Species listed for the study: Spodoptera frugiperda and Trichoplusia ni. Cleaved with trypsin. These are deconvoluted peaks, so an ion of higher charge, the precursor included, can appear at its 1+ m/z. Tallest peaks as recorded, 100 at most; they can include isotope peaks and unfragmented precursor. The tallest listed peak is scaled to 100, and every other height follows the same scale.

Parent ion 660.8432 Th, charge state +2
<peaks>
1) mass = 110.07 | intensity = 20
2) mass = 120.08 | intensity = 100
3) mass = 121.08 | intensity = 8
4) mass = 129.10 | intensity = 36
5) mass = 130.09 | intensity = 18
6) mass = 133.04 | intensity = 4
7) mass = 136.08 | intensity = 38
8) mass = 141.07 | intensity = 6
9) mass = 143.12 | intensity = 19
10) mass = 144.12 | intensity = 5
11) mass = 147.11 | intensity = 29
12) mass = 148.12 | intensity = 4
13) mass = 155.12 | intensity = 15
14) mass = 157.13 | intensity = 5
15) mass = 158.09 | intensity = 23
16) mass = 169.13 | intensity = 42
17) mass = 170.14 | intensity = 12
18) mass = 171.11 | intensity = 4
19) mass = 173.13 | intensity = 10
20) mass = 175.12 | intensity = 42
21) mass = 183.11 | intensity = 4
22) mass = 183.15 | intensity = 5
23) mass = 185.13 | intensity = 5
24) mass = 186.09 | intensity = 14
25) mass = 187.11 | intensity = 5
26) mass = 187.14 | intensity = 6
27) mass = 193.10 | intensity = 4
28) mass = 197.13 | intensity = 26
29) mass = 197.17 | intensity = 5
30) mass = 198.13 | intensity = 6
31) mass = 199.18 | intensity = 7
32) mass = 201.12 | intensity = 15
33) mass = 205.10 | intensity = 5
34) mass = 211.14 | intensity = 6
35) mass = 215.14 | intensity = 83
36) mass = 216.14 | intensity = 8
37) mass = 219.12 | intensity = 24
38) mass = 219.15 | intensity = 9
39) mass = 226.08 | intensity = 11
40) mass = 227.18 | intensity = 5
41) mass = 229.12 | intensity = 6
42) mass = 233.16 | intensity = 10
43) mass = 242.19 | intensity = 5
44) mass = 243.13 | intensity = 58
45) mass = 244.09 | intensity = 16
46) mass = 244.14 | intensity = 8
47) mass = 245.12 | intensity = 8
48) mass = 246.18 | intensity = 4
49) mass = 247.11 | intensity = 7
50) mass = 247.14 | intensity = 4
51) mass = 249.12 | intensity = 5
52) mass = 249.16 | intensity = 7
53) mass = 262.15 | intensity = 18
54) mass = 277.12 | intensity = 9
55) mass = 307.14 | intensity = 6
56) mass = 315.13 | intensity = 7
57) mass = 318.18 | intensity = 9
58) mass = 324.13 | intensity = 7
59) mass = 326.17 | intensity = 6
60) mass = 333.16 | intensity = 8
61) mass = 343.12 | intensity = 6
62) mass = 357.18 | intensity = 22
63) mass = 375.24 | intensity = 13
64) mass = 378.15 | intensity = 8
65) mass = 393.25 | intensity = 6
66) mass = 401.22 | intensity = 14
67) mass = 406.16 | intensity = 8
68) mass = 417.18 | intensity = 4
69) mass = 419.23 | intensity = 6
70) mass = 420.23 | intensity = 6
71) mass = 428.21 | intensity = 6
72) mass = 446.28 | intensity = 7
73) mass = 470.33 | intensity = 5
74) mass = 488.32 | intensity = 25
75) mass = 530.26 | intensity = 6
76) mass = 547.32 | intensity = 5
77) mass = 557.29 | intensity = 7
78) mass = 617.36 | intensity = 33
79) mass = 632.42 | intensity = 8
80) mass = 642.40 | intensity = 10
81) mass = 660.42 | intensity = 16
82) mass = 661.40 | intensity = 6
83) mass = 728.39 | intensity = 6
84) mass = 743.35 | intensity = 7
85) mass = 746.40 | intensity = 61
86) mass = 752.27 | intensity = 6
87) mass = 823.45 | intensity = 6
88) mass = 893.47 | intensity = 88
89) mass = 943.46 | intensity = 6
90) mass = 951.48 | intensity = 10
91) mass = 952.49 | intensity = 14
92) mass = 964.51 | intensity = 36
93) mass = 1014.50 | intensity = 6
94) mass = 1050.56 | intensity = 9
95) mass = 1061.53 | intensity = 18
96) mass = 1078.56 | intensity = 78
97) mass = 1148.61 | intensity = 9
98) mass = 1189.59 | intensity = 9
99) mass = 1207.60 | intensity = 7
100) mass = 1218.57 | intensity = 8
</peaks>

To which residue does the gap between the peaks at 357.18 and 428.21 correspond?
The observed gap, 71.03, agrees with the residue mass of alanine (A), 71.04.

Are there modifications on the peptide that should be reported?
None.

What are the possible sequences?
LENAFEELLSR (confidence 99%)

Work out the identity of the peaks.
120.08 Imm-F, 121.08 Imm-F iso1, 158.09 y1-NH3, 173.13 int LS-CO, 175.12 y1, 183.11 int LS-H2O, 186.09 int NA, 199.18 int LL-CO, 201.12 int LS, 215.14 a2, 216.14 a2 iso1, 226.08 int EN-H2O, 227.18 int LL, 243.13 b2, 244.09 int EN, 244.14 y2-H2O, 245.12 y2-NH3, 249.12 int FE-CO, 262.15 y2, 277.12 int FE, 315.13 int ENA, 333.16 int NAF, 357.18 b3, 375.24 y3, 406.16 int FEE, 428.21 b4, 488.32 y4, 617.36 y5, 728.39 y6-H2O, 746.40 y6, 893.47 y7, 964.51 y8, 1061.53 y9-NH3, 1078.56 y9, 1189.59 y10-H2O, 1207.60 y10

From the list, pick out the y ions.
y1, y2, y3, y4, y5, y6, y7, y8, y9 and y10.

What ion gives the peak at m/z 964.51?
m/z 964.51 = y8; the last 8 residues (AFEELLSR), charge 1+.

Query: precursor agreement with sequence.
m/z calculated: 660.8433. Resulting error: -0.2 ppm.